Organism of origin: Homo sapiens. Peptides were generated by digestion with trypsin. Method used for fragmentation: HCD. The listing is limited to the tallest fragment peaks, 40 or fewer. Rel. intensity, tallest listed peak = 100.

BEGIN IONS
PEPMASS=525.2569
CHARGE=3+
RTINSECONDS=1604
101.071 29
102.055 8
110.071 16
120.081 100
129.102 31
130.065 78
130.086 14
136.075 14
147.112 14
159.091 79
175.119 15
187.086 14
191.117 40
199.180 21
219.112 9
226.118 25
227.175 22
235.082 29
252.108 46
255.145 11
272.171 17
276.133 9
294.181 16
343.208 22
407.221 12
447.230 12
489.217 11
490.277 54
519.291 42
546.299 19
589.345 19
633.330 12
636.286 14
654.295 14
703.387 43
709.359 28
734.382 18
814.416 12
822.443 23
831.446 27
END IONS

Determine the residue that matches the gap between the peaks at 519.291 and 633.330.
Delta = 114.039; match: asparagine (N) (residue mass 114.043).

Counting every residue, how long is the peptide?
A total of 13 residues.

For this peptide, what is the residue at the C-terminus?
K, that is, lysine.

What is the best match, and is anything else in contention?
NHPGTFWTNPQFK, 99%

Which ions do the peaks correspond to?
mz,ion
101.071,Imm-Q
110.071,Imm-H
120.081,Imm-F
129.102,y1-H2O
130.086,y1-NH3
147.112,y1
159.091,Imm-W
226.118,internal-PQ
235.082,b2-NH3
252.108,b2
276.133,internal-QF
294.181,y2
489.217,b5-H2O
519.291,y4
633.330,y5
636.286,b6-H2O
654.295,b6
734.382,y6

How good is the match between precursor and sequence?
theoretical_mz=525.2564; error=+1.0 ppm.

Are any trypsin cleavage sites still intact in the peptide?
Missed sites: 0.

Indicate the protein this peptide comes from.
Calpain-11 (CAPN11, Q9UMQ6), residues 410 to 422.

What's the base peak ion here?
m/z 120.081 is due to Imm-F, that is, the immonium ion of phenylalanine.